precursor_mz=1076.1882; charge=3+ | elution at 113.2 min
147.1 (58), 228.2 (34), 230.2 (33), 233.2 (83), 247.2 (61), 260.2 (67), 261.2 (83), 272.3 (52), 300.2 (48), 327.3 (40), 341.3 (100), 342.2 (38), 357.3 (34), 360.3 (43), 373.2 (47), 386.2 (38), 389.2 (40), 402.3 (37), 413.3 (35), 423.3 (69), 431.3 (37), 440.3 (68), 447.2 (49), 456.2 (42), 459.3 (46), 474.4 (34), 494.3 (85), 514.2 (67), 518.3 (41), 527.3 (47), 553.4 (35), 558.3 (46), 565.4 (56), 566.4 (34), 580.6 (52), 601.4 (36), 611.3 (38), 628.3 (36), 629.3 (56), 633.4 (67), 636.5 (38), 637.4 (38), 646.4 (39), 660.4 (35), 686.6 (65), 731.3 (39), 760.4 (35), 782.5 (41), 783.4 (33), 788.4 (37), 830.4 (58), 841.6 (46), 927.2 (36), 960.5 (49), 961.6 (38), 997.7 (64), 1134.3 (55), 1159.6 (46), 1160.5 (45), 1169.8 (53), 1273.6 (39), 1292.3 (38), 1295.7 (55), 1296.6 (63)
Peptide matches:
  LFQEDPQTEAIVM[Oxidation]IGEIGGSAEEEAAAYIK selected as M+1 (probable)
Elemental formula: C141H221N33O51S; Matched intensity: 27%; Backbone bonds with an ion: 13 of 29
Assigned peaks:
147.1 58 y(1)
228.2 34 ?
230.2 33 ?
233.2 83 a(2)
247.2 61 ?
260.2 67 y(2)
261.2 83 b(2)
272.3 52 ?
300.2 48 ?
327.3 40 ?
341.3 100 ?
342.2 38 ?
357.3 34 ?
360.3 43 ?
373.2 47 ?
386.2 38 ?
389.2 40 b(3)
402.3 37 ?
413.3 35 ?
423.3 69 y(3)
431.3 37 ?
440.3 68 ?
447.2 49 ?
456.2 42 ?
459.3 46 ?
474.4 34 ?
494.3 85 y(4)
514.2 67 ?
518.3 41 b(4)
527.3 47 ?
553.4 35 ?
558.3 46 ?
565.4 56 y(5)
566.4 34 ?
580.6 52 ?
601.4 36 ?
611.3 38 ?
628.3 36 ?
629.3 56 ?
633.4 67 b(5)
636.5 38 y(6)
637.4 38 ?
646.4 39 ?
660.4 35 ?
686.6 65 ?
731.3 39 ?
760.4 35 ?
782.5 41 ?
783.4 33 ?
788.4 37 ?
830.4 58 ?
841.6 46 ?
927.2 36 ?
960.5 49 ?
961.6 38 ?
997.7 64 ?
1134.3 55 y(22)^2
1159.6 46 b(10)
1160.5 45 ?
1169.8 53 ?
1273.6 39 ?
1292.3 38 ?
1295.7 55 y(13)
1296.6 63 ?

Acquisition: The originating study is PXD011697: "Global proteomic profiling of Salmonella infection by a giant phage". Sample conditions: organism: Salmonella enterica serovar Typhimurium; material: cells; medium: M9CA medium with glucose. The sample was digested using trypsin. Spectra from Orbitrap Fusion Lumos. Fragment m/z values are accurate only to about 0.5.